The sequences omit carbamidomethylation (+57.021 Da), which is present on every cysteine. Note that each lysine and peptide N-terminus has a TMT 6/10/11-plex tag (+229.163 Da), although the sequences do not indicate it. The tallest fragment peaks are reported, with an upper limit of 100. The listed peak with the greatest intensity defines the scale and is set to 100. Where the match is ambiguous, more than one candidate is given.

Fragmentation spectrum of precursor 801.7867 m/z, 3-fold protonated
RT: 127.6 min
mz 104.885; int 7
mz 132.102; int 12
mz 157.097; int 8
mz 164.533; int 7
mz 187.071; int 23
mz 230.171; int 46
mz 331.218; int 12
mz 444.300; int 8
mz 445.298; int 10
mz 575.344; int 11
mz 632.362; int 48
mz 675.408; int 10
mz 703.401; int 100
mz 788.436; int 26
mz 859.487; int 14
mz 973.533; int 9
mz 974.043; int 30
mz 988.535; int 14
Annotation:
y1 +L	132.102
b1 +T	331.218
b2 +I	444.300
b3 +M	575.344
b4 +G	632.362
b5 +A	703.401
b7 +VG	859.487
b8 +E	988.535
b15 2+	973.533
a5	675.408
int VG	157.097
int GE	187.071
int SK	445.298
cleaved tag	230.171
Best hit: TIMGAVGEAVSKIDDLVGGL
Probability correct: 0.90
Theoretical neutral mass: 2402.3496 Da; Share of listed intensity explained: 82%; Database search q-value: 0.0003; Protein's organism: Danio rerio; Specificity: one end was not made by the enzyme

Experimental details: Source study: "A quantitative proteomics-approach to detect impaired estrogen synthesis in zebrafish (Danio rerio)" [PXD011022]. organism=Danio rerio. Experimental condition: material: liver; time: 21 days exposure. Cleaved with trypsin. What were the spectra measured on? Q Exactive.